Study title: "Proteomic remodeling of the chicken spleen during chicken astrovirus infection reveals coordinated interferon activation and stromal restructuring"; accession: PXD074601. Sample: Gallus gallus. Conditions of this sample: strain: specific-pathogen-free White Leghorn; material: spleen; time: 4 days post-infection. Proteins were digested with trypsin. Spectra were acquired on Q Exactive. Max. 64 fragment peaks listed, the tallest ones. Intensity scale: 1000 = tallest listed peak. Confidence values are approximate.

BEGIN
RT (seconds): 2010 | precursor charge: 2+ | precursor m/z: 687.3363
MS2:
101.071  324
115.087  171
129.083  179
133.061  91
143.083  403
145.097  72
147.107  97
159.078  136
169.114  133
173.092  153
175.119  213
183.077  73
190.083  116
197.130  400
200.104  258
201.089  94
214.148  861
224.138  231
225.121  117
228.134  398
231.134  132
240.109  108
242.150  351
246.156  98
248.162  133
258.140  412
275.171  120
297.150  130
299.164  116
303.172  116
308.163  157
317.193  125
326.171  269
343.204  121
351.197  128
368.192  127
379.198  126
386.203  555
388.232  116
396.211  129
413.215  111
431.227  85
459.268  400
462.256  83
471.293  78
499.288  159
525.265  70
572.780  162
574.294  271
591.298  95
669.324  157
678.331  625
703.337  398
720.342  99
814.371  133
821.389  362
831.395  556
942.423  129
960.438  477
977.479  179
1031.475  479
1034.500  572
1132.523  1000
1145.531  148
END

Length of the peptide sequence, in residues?
The peptide is 13 residues long.

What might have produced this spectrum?
QLTAEQEDAAAAR - 99%

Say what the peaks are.
175.119 y1, 246.156 y2, 317.193 y3, 388.232 y4, 459.268 y5, 574.294 y6, 703.337 y7, 831.395 y8, 960.438 y9, 1031.475 y10, 1132.523 y11, 242.150 b2, 814.371 y8-17, 942.423 y9-18, 224.138 b2-18, 225.121 b2-17, 326.171 b3-17, 525.265 b5-18, 101.071 a1, 678.331 precursor-18^2+, 115.087 internal AA-28, 143.083 internal AA, 145.097 internal TA-28, 173.092 internal TA, 183.077 internal AE-18, 201.089 internal AE

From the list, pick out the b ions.
b2.

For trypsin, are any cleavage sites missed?
Zero.

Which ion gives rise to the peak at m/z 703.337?
Peak m/z 703.337 -> y7: the last 7 residues (EDAAAAR), charge 1+.